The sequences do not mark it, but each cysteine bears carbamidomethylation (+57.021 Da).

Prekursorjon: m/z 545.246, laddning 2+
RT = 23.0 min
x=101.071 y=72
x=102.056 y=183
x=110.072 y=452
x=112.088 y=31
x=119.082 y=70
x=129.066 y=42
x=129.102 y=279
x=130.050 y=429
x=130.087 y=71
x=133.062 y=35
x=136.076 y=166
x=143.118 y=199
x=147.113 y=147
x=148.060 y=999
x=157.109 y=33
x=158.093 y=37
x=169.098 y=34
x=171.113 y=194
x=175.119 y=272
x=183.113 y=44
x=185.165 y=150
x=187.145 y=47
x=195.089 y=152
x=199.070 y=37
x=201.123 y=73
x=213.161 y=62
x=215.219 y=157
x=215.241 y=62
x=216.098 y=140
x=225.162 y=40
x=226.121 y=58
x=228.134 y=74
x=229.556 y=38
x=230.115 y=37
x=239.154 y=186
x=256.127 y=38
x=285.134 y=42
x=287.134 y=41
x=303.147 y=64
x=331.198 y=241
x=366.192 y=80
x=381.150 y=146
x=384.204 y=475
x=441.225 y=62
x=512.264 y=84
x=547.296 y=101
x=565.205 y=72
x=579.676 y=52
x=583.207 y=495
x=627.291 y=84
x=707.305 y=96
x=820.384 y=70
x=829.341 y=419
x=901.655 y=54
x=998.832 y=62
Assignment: VFHGADSDIE
Est. probability: 99%
PTMs: none; Molecular formula: C47H68N12O18; Theoretical neutral mass: 1088.4775 Da; Backbone bonds with an ion: 6 of 9; Residues whose order the peaks leave open: V1-H3, S7-D8
Ion assignments: 102.056 (imm(E)), 110.072 (imm(H)), 130.050 (y(1)-H2O), 148.060 (y(1)), 366.192 (b(3)-H2O), 381.150 (int(HGAD)), 384.204 (b(3)), 441.225 (b(4)), 512.264 (b(5)), 627.291 (b(6)), 829.341 (b(8))

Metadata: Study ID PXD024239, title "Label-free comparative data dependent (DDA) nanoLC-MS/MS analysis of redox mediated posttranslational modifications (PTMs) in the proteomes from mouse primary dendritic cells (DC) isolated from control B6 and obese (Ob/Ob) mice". The sample derives from Mus musculus. Splenic dendritic cells (Flt3-L expanded) lysed; reduced (TCEP), alkylated (iodoacetamide), digested with Lys-C, trypsin and Glu-C; C18 desalted. Easy nLC 1000, 120 min gradient, Q Exactive HF positive DDA top15 HCD; technical duplicates. Protease used: trypsin. Instrument used: Q Exactive HF.